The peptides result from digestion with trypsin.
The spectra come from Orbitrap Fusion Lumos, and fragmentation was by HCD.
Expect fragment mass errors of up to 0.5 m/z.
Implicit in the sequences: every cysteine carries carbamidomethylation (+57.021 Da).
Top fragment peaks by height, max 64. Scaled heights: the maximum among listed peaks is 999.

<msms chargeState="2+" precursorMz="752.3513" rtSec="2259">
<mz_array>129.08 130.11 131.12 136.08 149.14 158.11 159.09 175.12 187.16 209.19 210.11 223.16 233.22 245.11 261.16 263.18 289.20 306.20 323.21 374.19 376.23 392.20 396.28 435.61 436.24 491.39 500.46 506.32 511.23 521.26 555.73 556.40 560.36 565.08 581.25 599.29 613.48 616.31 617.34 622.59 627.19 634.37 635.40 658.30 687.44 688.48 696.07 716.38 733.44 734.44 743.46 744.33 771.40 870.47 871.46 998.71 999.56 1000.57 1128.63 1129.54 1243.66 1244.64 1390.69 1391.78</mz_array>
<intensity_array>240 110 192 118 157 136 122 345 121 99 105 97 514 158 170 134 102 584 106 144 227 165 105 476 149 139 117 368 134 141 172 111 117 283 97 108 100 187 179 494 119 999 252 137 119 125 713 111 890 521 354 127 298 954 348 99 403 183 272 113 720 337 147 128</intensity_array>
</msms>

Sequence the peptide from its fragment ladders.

The precursor's neutral mass is 1502.688 Da, given m/z 752.3513 and charge 2+.

y series, read from the C-terminus, starting from water plus a proton (19.018):
y1 175.12: +156.10 = R
y2 306.20: +131.08 = M
y4 506.32: +200.12 = a gap consistent with A + E, or L/I + S, or T + V
y6 733.44: +227.12 = a gap consistent with A + R, or K/Q + V, or L/I + N
y7 870.47: +137.03 = H
y8 999.56: +129.09 = E
y9 1128.63: +129.07 = E
y10 1243.66: +115.03 = D
y11 1390.69: +147.03 = F
From the end of the y ladder to the whole peptide (MH+): 113.01 = L/I

The b ladder begins at 1.007 (a proton) and is read from the N-terminus:
b2 261.16: +260.15 = a gap consistent with E + M, or F + L/I, or L/I + M(+15.99), or P + Y
b3 376.23: +115.07 = D
b(n) 771.40: +395.17 = a gap (residues unknown)

Together the steps give LFDEEH(227.12 Da)(200.12 Da)MR, with each open stretch written as its mass. Each L may be isoleucine.

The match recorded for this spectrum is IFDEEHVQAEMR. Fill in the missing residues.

VQ weighs 227.127, for the gap of 227.12.
AE weighs 200.080, for the gap of 200.12.
Peptide mass: 1502.682 Da (calculated).

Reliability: confident, 99%
Interpreted peaks:
m/z 158.11: y(1)-NH3
m/z 175.12: y(1)
m/z 233.22: a(2)
m/z 261.16: b(2)
m/z 289.20: y(2)-NH3
m/z 306.20: y(2)
m/z 376.23: b(3)
m/z 435.61: y(7)^2 or b(7)^2
m/z 500.46: y(8)^2
m/z 506.32: y(4)
m/z 565.08: y(9)^2
m/z 616.31: b(5)-H2O or y(5)-H2O
m/z 622.59: y(10)^2
m/z 634.37: y(5) or b(5)
m/z 696.07: y(11)^2
m/z 716.38: y(6)-NH3
m/z 733.44: y(6)
m/z 734.44: y(6) iso1
m/z 743.46: prec-H2O^2
m/z 771.40: b(6)
m/z 870.47: y(7)
m/z 871.46: y(7) iso1
m/z 999.56: y(8)
m/z 1000.57: y(8) iso1
m/z 1128.63: y(9)
m/z 1129.54: y(9) iso1
m/z 1243.66: y(10)
m/z 1244.64: y(10) iso1
m/z 1390.69: y(11)
m/z 1391.78: y(11) iso1